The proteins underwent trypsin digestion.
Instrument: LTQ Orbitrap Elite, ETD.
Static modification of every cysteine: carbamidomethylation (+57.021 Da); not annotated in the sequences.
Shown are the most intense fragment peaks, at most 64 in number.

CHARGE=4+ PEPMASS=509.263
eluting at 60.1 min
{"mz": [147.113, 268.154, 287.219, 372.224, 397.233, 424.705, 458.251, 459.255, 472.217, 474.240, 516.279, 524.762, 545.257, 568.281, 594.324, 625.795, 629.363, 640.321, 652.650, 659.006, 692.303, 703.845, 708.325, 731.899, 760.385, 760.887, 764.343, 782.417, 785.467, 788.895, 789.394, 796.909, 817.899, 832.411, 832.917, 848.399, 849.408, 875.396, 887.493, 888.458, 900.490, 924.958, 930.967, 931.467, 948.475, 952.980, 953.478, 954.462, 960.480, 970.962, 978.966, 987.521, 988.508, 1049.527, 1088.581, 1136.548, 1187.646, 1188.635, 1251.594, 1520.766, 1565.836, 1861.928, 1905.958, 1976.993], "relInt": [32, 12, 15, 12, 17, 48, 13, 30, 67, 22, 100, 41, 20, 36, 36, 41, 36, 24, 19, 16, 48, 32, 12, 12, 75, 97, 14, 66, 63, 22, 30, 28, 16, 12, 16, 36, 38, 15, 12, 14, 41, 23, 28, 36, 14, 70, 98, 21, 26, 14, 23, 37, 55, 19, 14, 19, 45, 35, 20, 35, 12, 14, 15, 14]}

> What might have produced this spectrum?
VASPSGLRDSTVRYGDPEK, probability 0.99

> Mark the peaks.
{"y1+": 147.113, "c4+": 372.224, "z7++": 424.705, "c5-H+": 458.251, "c5+": 459.255, "z4+": 472.217, "z8++": 474.240, "c6+": 516.279, "z9++": 524.762, "y5+": 545.257, "z10++": 568.281, "c12++": 594.324, "z11++": 625.795, "c7+": 629.363, "z18+++": 640.321, "z6+": 692.303, "z12++": 703.845, "y6+": 708.325, "z13++": 760.385, "z13++ 13C": 760.887, "c15++": 782.417, "c8+": 785.467, "z14++": 788.895, "z14++ 13C": 789.394, "z15++": 832.411, "z15++ 13C": 832.917, "z7+": 848.399, "z7+H+": 849.408, "c17++": 888.458, "c9+": 900.490, "z8+H+": 948.475, "c18++": 952.980, "c18++ 13C": 953.478, "c10+": 987.521, "z9+H+": 1049.527, "c11+": 1088.581, "c12+": 1187.646, "z11+H+": 1251.594, "z13+H+": 1520.766}

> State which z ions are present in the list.
z4, z6, z7, z8, z9, z10, z11, z12, z13, z14, z15 and z18.